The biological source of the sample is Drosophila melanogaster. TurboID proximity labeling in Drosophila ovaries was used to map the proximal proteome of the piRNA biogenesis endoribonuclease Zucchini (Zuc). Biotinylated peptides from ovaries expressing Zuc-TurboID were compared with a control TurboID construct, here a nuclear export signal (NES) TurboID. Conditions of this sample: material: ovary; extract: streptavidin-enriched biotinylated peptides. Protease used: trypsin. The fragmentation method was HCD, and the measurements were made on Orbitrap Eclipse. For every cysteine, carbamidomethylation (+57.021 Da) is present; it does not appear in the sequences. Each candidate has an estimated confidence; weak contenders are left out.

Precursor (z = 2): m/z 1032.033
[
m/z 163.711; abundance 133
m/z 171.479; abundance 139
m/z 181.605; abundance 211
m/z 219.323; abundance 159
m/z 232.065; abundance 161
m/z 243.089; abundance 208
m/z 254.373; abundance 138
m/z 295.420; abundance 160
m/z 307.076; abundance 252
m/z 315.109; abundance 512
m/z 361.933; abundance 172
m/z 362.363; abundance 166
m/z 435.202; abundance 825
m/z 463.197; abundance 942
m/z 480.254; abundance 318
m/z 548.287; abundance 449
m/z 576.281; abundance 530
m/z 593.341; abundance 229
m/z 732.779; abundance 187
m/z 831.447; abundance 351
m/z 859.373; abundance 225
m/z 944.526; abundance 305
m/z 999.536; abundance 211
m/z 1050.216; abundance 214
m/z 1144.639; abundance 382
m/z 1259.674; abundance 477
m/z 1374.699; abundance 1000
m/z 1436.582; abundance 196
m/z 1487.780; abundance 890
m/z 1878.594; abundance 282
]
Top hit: [Gln->pyro-Glu]-QFGFILDDISLTHLTFGR
Match confidence: almost certain
Molecular formula: C97H143N23O27 | Monoisotopic mass: 2062.0524 Da | Explained intensity: 64% | Protein match: Prohibitin 1 (Phb1, P24156) | Organism: Drosophila melanogaster | Stretches of unproven order: Q1-F4, I9-S10, T12-H13, T15-R18
Matched peaks: y4 480.254, y5 593.341, y7 831.447, y8 944.526, y10 1144.639, y11 1259.674, y12 1374.699, y13 1487.780, b4 463.197, b5 576.281, a4 435.202, a5 548.287